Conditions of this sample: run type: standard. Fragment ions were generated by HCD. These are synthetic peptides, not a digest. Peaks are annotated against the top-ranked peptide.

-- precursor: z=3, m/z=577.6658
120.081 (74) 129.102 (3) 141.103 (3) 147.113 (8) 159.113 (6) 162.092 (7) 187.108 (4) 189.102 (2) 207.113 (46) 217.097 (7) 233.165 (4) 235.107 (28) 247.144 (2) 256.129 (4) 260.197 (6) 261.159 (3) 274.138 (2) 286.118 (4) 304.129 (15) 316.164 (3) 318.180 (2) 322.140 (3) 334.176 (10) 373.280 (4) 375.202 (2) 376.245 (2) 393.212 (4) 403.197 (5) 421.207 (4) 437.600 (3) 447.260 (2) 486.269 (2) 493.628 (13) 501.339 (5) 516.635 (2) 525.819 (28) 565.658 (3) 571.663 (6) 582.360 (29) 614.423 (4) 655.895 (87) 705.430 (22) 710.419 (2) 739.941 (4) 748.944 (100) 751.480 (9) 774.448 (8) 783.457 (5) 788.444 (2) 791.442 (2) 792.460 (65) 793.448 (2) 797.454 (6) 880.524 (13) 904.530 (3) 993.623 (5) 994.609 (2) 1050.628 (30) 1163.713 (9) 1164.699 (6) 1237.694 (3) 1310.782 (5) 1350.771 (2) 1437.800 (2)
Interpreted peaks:
120.081  immonium F
129.102  y(1)-H2O+
147.113  y(1)+
159.113  internal-SV-CO
187.108  internal-SV
207.113  a(2)+
217.097  b(2)-H2O+
233.165  internal-FL-CO
235.107  b(2)+
247.144  internal-VF
256.129  internal-SSV-H2O
260.197  y(2)+
261.159  internal-FL
274.138  internal-SSV
304.129  b(3)-H2O+
316.164  internal-SVF-H2O
318.180  internal-FLG
322.140  b(3)+
334.176  internal-SVF
373.280  y(3)+
376.245  y(6)++
393.212  a(4)+
403.197  b(4)-H2O+
421.207  b(4)+
447.260  internal-SVFL
501.339  y(4)+
525.819  y(9)++
571.663  precursor-H2O+++
582.360  y(10)++
614.423  y(5)+
655.895  y(11)++
705.430  y(12)++
739.941  y(13)-H2O++
748.944  y(13)++
751.480  y(6)+
783.457  y(14)-H2O++
792.460  y(14)++
880.524  y(7)+
1050.628  y(9)+
1163.713  y(10)+
1310.782  y(11)+
ID: FSSVFLGLEHLQLLK, firm, 99%
Calculated mass: 1729.9767 Da
Precursor mass error: -0.6 ppm
Explained intensity: 89%
Bond coverage: 13 of 14
Measured neutral mass: 1729.976 Da
Order taken from the database: G7-L8